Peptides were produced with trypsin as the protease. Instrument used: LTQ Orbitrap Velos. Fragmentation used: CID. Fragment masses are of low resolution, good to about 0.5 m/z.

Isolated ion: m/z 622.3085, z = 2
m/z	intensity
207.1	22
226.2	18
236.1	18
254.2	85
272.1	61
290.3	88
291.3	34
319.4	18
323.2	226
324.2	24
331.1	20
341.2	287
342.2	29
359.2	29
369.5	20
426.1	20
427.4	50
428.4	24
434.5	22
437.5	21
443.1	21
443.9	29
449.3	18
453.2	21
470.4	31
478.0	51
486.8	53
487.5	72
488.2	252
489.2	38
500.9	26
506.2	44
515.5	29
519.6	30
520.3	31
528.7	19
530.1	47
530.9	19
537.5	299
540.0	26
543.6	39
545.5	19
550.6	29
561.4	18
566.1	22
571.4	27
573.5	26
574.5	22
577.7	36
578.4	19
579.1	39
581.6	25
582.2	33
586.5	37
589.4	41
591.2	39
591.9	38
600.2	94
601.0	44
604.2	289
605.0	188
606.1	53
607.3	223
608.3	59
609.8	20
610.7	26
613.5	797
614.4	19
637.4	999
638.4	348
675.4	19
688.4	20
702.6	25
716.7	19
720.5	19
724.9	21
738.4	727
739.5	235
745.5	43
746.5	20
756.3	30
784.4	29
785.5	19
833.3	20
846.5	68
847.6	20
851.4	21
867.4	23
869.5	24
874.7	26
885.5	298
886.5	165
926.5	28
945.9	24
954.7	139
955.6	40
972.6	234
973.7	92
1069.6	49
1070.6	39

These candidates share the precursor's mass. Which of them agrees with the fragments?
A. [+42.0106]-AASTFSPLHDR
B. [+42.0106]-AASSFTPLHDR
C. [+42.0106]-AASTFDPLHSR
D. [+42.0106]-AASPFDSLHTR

B: [+42.0106]-AASSFTPLHDR. Matched b and y ions: 15 for A, 20 for B, 8 for C and 8 for D.

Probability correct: 0.99
Peaks accounted for: 290.3 y2, 427.4 y3, 637.4 y5, 738.4 y6, 885.5 y7, 972.6 y8, 359.2 b4, 506.2 b5, 607.3 b6, 1069.6 b10, 254.2 b3-H2O, 341.2 b4-H2O, 488.2 b5-H2O, 589.4 b6-H2O, 954.7 b9 or y8-H2O, 613.5 precursor-H2O^2+, 489.2 b5-H2O iso1, 608.3 b6 iso1, 638.4 y5 iso1, 739.5 y6 iso1, 886.5 y7 iso1, 973.7 y8 iso1, 1070.6 b10 iso1